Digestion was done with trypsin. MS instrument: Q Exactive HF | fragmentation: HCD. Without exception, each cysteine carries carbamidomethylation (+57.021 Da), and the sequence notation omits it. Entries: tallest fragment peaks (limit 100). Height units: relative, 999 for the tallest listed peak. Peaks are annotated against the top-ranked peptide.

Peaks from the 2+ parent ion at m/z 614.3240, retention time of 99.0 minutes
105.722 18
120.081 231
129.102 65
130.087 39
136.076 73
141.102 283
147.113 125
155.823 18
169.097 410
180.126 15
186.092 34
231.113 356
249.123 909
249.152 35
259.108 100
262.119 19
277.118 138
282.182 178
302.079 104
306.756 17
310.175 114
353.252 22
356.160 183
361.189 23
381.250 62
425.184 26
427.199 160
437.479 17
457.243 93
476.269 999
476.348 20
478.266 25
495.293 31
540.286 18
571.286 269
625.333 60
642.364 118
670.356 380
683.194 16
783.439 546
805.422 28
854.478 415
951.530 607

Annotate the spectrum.
imm F at 120.08; y1-18 at 129.10; y1-17 at 130.09; imm Y at 136.08; internal PA-28 at 141.10; y1 at 147.11; internal PA at 169.10; a2 at 249.12; b2-18 at 259.11; internal NF at 262.12; b2 at 277.12; internal PAL at 282.18; y2 at 310.18; b3-18 at 356.16; internal VNF at 361.19; internal PALV at 381.25; internal NFY at 425.18; b4-18 at 427.20; y3 at 457.24; y8^2 at 476.27; internal PALVN at 495.29; b5-18 at 540.29; y4 at 571.29; internal PALVNF at 642.36; y5 at 670.36; y6 at 783.44; y7 at 854.48; y8 at 951.53

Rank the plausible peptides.
EFPALVNFYK
Match confidence: very high, 99%

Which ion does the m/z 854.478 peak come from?
Peak at m/z 854.478, assigned y7: the last 7 residues (ALVNFYK), charge 1+.

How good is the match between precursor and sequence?
The computed m/z is 614.3241; the error is therefore -0.1 ppm.